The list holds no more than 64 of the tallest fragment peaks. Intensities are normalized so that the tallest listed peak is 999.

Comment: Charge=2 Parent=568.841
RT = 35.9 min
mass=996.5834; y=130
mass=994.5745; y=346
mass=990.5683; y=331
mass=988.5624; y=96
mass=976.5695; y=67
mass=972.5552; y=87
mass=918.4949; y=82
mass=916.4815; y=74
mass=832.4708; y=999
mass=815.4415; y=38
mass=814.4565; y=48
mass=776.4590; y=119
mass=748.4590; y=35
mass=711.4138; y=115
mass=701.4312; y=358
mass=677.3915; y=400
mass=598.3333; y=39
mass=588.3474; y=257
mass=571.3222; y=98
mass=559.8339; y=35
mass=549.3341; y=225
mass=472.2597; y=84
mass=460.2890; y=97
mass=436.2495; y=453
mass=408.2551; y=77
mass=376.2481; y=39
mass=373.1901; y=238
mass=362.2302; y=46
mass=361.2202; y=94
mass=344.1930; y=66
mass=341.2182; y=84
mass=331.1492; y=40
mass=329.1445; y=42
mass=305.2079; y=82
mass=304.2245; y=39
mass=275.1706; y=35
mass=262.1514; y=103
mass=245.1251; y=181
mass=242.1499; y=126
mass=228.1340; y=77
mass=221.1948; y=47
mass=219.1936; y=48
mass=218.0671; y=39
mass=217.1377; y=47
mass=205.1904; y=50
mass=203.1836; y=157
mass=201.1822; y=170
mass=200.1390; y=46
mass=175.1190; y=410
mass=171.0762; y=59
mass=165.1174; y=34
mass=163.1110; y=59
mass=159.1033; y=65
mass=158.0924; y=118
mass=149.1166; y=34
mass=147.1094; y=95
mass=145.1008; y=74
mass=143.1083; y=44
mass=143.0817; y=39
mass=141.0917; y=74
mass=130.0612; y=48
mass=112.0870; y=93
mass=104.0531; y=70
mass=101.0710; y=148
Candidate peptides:
* (+304.21)-MIQVVSR	near certain
Modifications: an iTRAQ 8-plex tag on the N-terminus | Elemental formula: C42[13C]7H89N14[15N]O13S | Monoisotopic mass: 1135.6690 Da | Matched intensity: 43% | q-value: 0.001 | Observed mass: 1135.667 Da
What each peak is: 101.0710 -> imm. Q, 104.0531 -> imm. M, 112.0870 -> imm. R-NH3, 158.0924 -> y1-NH3, 175.1190 -> y1, 245.1251 -> y2-NH3, 262.1514 -> y2, 341.2182 -> internal IQV, 344.1930 -> y3-NH3, 361.2202 -> y3, 408.2551 -> a1, 436.2495 -> b1, 460.2890 -> y4, 549.3341 -> b2, 559.8339 -> precursor-H2O++, 571.3222 -> y5-NH3, 588.3474 -> y5, 677.3915 -> b3, 701.4312 -> y6, 776.4590 -> b4

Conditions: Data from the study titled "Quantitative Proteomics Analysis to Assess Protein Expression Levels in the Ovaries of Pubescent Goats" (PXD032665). The material is from Capra hircus. Experimental condition: strain: Anhui white goat; material: ovary; itraq mix: prepubertal and pubertal ovaries. Protease: trypsin. Note that the instrument was Q Exactive HF.